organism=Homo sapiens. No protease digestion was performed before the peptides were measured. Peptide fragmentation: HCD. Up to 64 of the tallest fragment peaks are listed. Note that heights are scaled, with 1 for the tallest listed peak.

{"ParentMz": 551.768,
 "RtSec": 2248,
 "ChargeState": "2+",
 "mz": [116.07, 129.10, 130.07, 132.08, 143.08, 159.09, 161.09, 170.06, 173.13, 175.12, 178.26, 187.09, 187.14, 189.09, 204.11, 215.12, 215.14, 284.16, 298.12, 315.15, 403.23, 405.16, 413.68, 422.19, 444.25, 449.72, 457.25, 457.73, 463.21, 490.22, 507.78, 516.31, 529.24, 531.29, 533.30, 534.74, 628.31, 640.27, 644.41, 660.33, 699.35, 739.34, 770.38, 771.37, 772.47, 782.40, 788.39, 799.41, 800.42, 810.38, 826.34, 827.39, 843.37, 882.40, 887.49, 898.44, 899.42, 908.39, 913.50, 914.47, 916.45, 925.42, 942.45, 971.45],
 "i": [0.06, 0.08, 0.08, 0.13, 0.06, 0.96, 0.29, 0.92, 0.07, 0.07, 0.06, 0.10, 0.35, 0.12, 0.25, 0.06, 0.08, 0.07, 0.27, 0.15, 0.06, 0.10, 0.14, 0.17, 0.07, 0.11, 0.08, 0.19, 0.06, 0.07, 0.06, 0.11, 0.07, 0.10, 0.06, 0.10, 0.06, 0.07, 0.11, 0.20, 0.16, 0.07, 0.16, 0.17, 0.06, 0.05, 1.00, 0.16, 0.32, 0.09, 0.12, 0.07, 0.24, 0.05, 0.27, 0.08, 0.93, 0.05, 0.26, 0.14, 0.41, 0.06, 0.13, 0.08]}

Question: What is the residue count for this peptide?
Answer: It contains 9 residues.

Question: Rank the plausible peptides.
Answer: {"WQQERDVAA": "99%"}

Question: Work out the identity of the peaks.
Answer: [(788.39, "y7"), (159.09, "immonium W"), (899.42, "y8-NH3"), (916.45, "y8"), (161.09, "y2"), (298.12, "b2-NH3"), (843.37, "b6"), (660.33, "y6"), (771.37, "y7-NH3"), (422.19, "b6 2+"), (770.38, "y7-H2O"), (315.15, "b2"), (413.68, "b6-NH3 2+"), (942.45, "b7"), (826.34, "b6-NH3"), (449.72, "y8-H2O 2+"), (531.29, "y5"), (898.44, "y8-H2O"), (143.08, "y2-H2O"), (925.42, "b7-NH3"), (463.21, "b7-NH3 2+")]
Probable co-eluting peptide: TIDQKIVER [z=2] - y1 175.12, b2 215.14, y3 403.23, y4 516.31, y5 644.41, y6 772.47, y7 887.49